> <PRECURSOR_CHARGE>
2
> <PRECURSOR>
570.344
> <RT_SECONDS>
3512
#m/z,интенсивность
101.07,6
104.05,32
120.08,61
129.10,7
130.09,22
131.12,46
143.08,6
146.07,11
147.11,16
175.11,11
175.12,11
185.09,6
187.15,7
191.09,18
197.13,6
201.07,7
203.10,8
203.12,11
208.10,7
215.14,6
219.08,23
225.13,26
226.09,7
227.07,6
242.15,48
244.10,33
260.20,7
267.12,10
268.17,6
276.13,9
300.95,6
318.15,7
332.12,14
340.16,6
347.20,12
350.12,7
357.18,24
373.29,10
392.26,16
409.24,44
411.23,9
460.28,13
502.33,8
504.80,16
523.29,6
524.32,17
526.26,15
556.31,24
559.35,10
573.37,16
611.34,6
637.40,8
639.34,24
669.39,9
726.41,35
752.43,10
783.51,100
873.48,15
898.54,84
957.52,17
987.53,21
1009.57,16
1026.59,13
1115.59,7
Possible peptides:
1. IQDPLAELIK (confident)
Modifications: none; Chemical formula: C52H90N12O16; Theoretical neutral mass: 1138.6598 Da; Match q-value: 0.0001
Fragment assignments: 101.07 = Imm-Q, 129.10 = y1-H2O+, 130.09 = y1-NH3+, 147.11 = y1+, 225.13 = b2-NH3+, 242.15 = b2+, 260.20 = y2+, 340.16 = b3-NH3+, 357.18 = b3+, 373.29 = y3+, 392.26 = y7++, 411.23 = internal-PLAE, 502.33 = y4+, 504.80 = y9-H2O++, 524.32 = internal-PLAEL, 573.37 = y5+, 637.40 = internal-PLAELI, 783.51 = y7+, 898.54 = y8+, 1009.57 = y9-NH3+, 1026.59 = y9+
Probably co-isolated: MSMVFQNFGLFPHR (3+, m/z 570.95): 175.12 = y1+, 219.08 = b2+, 350.12 = b3+, 409.24 = y3+, 556.31 = y4+, 669.39 = y5+, 726.41 = y6+, 873.48 = y7+, 987.53 = y8+, 1115.59 = y9+

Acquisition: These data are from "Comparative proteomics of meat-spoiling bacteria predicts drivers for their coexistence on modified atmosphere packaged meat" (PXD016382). Conditions of this sample: material: bacterial cells; medium: meat simulation medium; time: exponential growth phase. Enzymatic digestion was performed using trypsin. Which instrument and fragmentation? Q Exactive HF-X and HCD.